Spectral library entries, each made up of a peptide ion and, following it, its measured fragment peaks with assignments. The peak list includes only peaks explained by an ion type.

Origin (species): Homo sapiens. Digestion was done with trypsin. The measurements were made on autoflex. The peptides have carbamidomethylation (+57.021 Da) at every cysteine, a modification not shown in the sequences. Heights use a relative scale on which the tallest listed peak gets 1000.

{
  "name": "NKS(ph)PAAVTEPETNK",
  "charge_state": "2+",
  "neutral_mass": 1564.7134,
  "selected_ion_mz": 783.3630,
  "mz_array": [225.134, 226.115, 243.145, 312.166, 410.139, 551.291, 588.295, 613.307, 650.360, 662.290, 726.332, 731.326, 734.372, 748.339, 774.357, 774.853, 818.388, 849.389, 880.450, 917.455, 960.416, 978.425, 988.487, 1156.582, 1225.588, 1323.607],
  "intensity_array": [61, 39, 79, 114, 191, 148, 548, 139, 107, 91, 137, 125, 1000, 117, 138, 479, 411, 46, 111, 184, 75, 284, 57, 315, 52, 39],
  "annotation": ["b2-18", "b2-17", "b2", "b3-98", "b3", "b6-98", "y5", "y12-98^2+", "b7-98", "y12^2+", "y13^2+", "b7-17", "prec-98^2+", "b7", "prec-18^2+", "prec-17^2+", "y7", "b8", "b9-98", "y8", "b9-18", "b9", "y9", "y11", "y12-98", "y12"]
}
Probability correct: 0.99